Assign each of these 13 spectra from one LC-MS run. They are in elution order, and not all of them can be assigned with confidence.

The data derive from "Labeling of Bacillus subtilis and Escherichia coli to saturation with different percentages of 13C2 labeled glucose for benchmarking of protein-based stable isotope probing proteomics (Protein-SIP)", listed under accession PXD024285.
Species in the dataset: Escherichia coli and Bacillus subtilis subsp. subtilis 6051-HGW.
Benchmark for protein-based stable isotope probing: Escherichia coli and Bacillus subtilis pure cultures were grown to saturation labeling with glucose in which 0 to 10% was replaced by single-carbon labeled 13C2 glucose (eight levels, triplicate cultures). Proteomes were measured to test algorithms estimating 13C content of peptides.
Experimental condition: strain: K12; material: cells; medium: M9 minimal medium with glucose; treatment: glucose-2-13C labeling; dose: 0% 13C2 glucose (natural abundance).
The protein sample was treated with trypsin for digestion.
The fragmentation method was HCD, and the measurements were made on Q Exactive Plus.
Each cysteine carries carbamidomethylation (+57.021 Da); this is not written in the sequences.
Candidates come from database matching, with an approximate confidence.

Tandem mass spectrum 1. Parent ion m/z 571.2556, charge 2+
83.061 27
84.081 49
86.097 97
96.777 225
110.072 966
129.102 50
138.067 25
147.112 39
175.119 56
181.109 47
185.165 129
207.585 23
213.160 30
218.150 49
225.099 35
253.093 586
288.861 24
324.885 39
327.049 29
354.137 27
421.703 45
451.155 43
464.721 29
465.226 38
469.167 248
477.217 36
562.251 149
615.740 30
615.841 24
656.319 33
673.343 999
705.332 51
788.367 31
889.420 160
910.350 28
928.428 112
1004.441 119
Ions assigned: imm L/I 86.10, imm H 110.07, y1 175.12, a2 225.10, b2 253.09, b3 354.14, b4-H2O 451.16, b4 469.17, p-H2O++ 562.25, y6-NH3 656.32, y6 673.34, y7 788.37, y8 889.42, y9 1004.44
Assignment: HDTDPGCAIR [99%]
Backbone bonds with an ion: 5 of 9
Protein match: Small ribosomal subunit biogenesis GTPase RsgA (rsgA, Q8XDP1)
Position in protein: 304-313

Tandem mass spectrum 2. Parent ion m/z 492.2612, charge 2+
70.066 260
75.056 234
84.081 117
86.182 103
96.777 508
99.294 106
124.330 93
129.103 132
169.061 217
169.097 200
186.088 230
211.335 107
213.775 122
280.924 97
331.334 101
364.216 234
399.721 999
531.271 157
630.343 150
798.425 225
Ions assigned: imm P 70.07, imm K-NH3 84.08, y1-H2O 129.10, b2-NH3 169.06, internal PA 169.10, b2 186.09, y8++ 399.72, y5 531.27, y6 630.34, y8 798.43
Assignment: GQPAVGPETK [90%]
Backbone bonds with an ion: 3 of 9
Protein match: Ferrienterobactin receptor (fepA, P05825)
Position in protein: 662-671

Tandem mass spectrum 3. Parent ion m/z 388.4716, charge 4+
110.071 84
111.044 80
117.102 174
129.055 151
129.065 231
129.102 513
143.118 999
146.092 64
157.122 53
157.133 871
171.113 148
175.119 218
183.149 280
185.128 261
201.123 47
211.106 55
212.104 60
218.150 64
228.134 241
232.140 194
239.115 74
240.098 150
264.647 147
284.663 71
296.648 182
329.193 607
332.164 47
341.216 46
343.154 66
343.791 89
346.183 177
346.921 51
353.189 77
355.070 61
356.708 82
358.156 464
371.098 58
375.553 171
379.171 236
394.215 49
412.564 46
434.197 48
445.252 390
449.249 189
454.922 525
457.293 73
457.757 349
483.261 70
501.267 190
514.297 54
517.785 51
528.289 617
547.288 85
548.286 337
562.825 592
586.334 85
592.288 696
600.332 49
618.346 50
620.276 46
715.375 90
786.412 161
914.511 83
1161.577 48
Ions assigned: a2 143.12, b2 171.11, y1 175.12, y2 232.14, y5-H2O++ 284.66, y3 329.19, y10+++ 375.55, y8-NH3++ 449.25, y4 457.29, y8++ 457.76, y9++ 514.30, y10++ 562.83, y5 586.33, y11-NH3++ 618.35, y6 715.38, y7 786.41, y8 914.51
Assignment: AVQQPIKAEEKPGR [99%]
Backbone bonds with an ion: 11 of 13
Protein match: Uncharacterized protein YecA (yecA, P0AD05)
Position in protein: 190-203
Likely interfering peptide: AIM(ox)VNGR [z=2] - b2 185.13, b3 332.16, y3 346.18, y4 445.25, y5 592.29

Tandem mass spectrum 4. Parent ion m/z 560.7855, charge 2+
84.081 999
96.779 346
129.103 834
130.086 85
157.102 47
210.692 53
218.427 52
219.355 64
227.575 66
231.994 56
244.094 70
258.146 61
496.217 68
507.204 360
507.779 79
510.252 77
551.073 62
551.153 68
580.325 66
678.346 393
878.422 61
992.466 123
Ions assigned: imm K-NH3 84.08, y1-H2O 129.10, y1-NH3 130.09, y2-H2O 258.15, y4 510.25, y6 678.35, y8 878.42, y9 992.47
Assignment: KNEAPASFEK [90%]
Backbone bonds with an ion: 4 of 9
Protein match: Exodeoxyribonuclease 7 small subunit (xseB, P0A8H1)
Position in protein: 4-13

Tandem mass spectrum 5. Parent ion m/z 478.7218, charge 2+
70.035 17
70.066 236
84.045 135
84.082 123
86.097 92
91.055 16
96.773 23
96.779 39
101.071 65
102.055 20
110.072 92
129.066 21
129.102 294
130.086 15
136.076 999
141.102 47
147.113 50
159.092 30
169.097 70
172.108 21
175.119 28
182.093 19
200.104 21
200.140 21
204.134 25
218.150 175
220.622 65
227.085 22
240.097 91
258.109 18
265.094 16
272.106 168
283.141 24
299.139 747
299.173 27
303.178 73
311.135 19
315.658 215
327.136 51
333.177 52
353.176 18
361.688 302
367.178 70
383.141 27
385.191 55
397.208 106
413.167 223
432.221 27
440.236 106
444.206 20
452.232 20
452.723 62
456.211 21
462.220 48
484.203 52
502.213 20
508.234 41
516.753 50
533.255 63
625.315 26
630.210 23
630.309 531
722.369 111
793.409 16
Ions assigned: imm P 70.07, imm E-H2O 84.05, imm K-NH3 84.08, imm E 102.06, y1-H2O 129.10, y1-NH3 130.09, imm Y 136.08, internal PA-CO 141.10, y1 147.11, internal PA 169.10, y2-H2O 200.14, y2 218.15, a2 299.14, y6++ 315.66, b2 327.14, y3 333.18, internal PAED 413.17, y4-H2O 444.21, y4 462.22, internal PAEDA 484.20, y5 533.26, y6 630.31
Assignment: YYPAEDAK [99%]
Backbone bonds with an ion: 6 of 7
Protein match: Right origin-binding protein (rob, P0ACI1)
Position in protein: 264-271

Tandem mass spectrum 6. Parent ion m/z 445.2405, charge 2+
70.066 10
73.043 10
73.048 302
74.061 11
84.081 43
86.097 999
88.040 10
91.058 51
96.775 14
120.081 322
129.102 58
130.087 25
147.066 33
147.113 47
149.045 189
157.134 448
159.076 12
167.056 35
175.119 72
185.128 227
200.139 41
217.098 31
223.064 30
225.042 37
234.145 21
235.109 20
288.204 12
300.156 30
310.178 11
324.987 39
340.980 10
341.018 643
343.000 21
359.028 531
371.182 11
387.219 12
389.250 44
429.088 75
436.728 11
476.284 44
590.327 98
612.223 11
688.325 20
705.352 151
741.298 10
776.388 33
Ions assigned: imm T 74.06, imm L/I 86.10, imm D 88.04, a2 157.13, y1 175.12, b2 185.13, y2 288.20, b3 300.16, y3 389.25, p-NH3++ 436.73, y4 476.28, y5 590.33, y6-NH3 688.33, y6 705.35, y7 776.39
Assignment: LADNSTLR [99%]
Backbone bonds with an ion: 7 of 7
Protein match: Flagellar brake protein YcgR (ycgR, P76010)
Position in protein: 133-140

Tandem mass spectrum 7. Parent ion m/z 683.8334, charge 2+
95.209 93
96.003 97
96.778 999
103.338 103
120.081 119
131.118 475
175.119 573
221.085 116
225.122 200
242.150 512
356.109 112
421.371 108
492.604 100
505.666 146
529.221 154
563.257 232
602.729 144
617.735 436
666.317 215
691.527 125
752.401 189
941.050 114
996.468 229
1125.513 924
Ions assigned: y1 175.12, b2-NH3 225.12, b2 242.15, y8++ 563.26, y8 1125.51
Assignment: IQYDIYHMQR [60%]

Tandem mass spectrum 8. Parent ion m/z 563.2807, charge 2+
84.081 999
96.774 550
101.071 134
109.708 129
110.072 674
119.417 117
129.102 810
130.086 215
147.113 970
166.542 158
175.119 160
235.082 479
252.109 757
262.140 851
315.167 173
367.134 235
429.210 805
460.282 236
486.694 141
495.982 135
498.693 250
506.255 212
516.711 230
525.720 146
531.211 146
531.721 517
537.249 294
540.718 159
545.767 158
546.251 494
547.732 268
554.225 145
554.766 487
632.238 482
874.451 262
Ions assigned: imm K-NH3 84.08, imm H 110.07, y1-H2O 129.10, y1-NH3 130.09, y1 147.11, b2-NH3 235.08, b2 252.11, y2 262.14, b3 367.13, y9++ 506.26, p-NH3++ 554.77, y8 874.45
Assignment: NHDIADVVDK [99%]
Backbone bonds with an ion: 5 of 9
Protein match: Tryptophan biosynthesis protein TrpCF (trpC, P00909)
Position in protein: 314-323

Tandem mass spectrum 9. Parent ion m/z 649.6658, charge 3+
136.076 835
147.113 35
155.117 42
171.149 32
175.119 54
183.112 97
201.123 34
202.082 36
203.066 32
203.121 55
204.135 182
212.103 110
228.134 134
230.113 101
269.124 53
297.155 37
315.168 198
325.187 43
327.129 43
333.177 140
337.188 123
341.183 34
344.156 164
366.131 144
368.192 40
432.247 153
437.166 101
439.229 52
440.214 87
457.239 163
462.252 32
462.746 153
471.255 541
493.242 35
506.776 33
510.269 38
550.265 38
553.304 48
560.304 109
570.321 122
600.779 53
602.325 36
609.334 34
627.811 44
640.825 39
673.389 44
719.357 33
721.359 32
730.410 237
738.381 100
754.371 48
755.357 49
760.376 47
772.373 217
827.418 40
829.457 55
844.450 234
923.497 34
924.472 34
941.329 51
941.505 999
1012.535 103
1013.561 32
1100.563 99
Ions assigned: imm Y 136.08, y1 147.11, internal IS-H2O 183.11, internal IS 201.12, internal NS 202.08, internal SD 203.07, y2 204.14, internal PN 212.10, b2 228.13, internal SAA 230.11, internal PNG 269.12, b3-H2O 297.16, b3 315.17, y3 333.18, internal NSAA 344.16, internal SDY 366.13, b4-H2O 368.19, y4 432.25, internal SDYA 437.17, b5-H2O 439.23, b5-NH3 440.21, b5 457.24, y9-H2O++ 462.25, y9-NH3++ 462.75, y9++ 471.26, y10++ 506.78, internal PNGLQ 510.27, b6-NH3 553.30, y5 560.30, b6 570.32, internal PNGLQV 609.33, y6 673.39, y7 730.41, b8-H2O 754.37, b8-NH3 755.36, b8 772.37, y8-NH3 827.42, y8 844.45, y9-H2O 923.50, y9-NH3 924.47, y9 941.51, y10 1012.54
Assignment: LNSAAISDYAPNGLQVEGK [99%]
Backbone bonds with an ion: 15 of 18
Protein match: GTP cyclohydrolase 1 type 2 homolog (ybgI, P0AFP8)
Position in protein: 14-32

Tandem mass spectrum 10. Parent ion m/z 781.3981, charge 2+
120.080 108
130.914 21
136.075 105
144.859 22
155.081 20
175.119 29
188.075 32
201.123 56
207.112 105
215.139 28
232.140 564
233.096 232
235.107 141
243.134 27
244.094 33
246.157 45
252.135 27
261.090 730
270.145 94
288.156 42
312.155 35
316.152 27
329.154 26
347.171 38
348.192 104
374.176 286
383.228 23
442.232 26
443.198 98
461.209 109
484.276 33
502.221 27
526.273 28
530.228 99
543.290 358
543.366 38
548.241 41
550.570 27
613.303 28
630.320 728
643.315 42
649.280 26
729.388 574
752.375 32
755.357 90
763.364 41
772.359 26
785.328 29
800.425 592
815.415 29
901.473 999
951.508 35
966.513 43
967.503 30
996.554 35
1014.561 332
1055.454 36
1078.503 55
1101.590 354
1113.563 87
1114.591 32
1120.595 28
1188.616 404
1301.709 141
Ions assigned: y1 175.12, internal LS 201.12, internal LT 215.14, y2 232.14, a2 233.10, internal EL 243.13, b2 261.09, internal LSS-H2O 270.15, internal LSS 288.16, internal PVD 312.16, y3-H2O 329.15, y3 347.17, b3 374.18, internal VSPV 383.23, y9-H2O++ 442.23, b4-H2O 443.20, b4 461.21, b5-H2O 530.23, y5 543.29, b5 548.24, y6 630.32, b6-H2O 643.32, y7 729.39, y8 800.43, y9 901.47, y10-H2O 996.55, y10 1014.56, y11 1101.59, y12 1188.62, y13 1301.71
Assignment: MELSSLTAVSPVDGR [99%]
Backbone bonds with an ion: 12 of 14
Protein match: Adenylosuccinate lyase (purB, P0AB89)
Position in protein: 1-15

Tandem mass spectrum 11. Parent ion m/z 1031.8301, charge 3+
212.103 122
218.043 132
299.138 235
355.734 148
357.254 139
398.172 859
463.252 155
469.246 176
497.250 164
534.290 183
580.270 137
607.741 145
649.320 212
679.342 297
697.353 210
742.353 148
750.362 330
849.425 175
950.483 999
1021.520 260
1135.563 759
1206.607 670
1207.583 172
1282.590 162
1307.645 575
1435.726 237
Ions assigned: a2 299.14, b3 398.17, y4 463.25, y5 534.29, b5-H2O 580.27, y6 649.32, b6-H2O 679.34, b6 697.35, y7 750.36, y8 849.43, y9 950.48, y10 1021.52, y11 1135.56, y12 1206.61, y13 1307.65, y15 1435.73
Assignment: YYAVTVANDGTVTMATGATANATVTDANTTK [90%]
Backbone bonds with an ion: 13 of 30
Protein match: Flagellin (fliC, P04949)
Position in protein: 245-275

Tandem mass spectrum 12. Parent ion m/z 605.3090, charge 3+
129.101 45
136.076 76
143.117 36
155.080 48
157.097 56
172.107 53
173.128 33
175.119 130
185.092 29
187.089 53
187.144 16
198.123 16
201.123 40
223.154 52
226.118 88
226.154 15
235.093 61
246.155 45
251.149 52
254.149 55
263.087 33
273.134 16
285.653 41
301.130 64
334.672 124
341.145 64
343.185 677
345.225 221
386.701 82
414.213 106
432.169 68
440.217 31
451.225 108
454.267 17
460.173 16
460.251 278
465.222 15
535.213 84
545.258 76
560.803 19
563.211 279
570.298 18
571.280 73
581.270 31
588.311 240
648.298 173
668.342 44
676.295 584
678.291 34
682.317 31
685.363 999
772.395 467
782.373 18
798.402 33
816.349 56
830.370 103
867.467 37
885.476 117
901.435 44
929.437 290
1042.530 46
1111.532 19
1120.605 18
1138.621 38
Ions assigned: internal GV-CO 129.10, imm Y 136.08, internal PG 155.08, internal GV 157.10, internal LS-CO 173.13, y1 175.12, internal SP 185.09, internal PQ-CO 198.12, internal LS 201.12, internal HI-CO 223.15, internal PQ 226.12, a2 235.09, y2 246.16, internal HI 251.15, internal PGV 254.15, b2 263.09, internal YH-CO 273.13, y5-H2O++ 285.65, internal YH 301.13, y6-NH3++ 334.67, internal PQD 341.15, y6++ 343.19, y3 345.23, y7++ 386.70, internal YHI 414.21, internal MYH 432.17, internal PQDV 440.22, internal PGVLS 454.27, y4 460.25, b8++ 465.22, a4 535.21, internal MYHI 545.26, b4 563.21, y5-H2O 570.30, y5-NH3 571.28, y5 588.31, a5 648.30, y6-NH3 668.34, b5 676.30, y6 685.36, y7 772.40, b7 830.37, y8-H2O 867.47, y8 885.48, b8 929.44, b9 1042.53, y11-H2O 1120.61, y11 1138.62
Assignment: MMYHIPGVLSPQDVAR [99%]
Backbone bonds with an ion: 12 of 15
Protein match: PKHD-type hydroxylase YbiX (ybiX, Q8X7W8)
Position in protein: 1-16

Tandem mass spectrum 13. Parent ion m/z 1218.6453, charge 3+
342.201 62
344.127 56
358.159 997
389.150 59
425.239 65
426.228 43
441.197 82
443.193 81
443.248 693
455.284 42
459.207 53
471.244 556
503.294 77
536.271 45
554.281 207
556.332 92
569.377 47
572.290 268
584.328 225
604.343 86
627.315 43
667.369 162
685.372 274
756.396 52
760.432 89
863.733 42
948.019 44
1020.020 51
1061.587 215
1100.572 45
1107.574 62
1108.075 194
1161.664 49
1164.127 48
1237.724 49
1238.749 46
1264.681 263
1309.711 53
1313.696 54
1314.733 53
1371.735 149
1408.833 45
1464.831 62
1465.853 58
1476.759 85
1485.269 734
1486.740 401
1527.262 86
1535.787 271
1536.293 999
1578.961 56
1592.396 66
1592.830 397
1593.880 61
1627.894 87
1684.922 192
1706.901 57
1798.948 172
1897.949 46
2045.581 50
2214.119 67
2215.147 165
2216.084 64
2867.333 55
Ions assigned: internal DII 342.20, internal PMD 344.13, b3 358.16, internal PMDV 443.19, a4 443.25, b4 471.24, y5 503.29, a5 556.33, b5 584.33, y6 604.34, b6-H2O 667.37, b6 685.37, y8 760.43, y11 1061.59, y23++ 1107.57, y24++ 1164.13, y27++ 1313.70, y30-NH3++ 1476.76, y30++ 1485.27, y31-NH3++ 1527.26, y31++ 1535.79, y17 1627.89, y18 1684.92, y19 1798.95, y23 2214.12
Assignment: LEDIITPMDVSIIGCVVNGPGEALVSTLGVTGGNKK [90%]
Backbone bonds with an ion: 14 of 35
Protein match: 4-hydroxy-3-methylbut-2-en-1-yl diphosphate synthase (flavodoxin) (ispG, P62622)
Position in protein: 291-326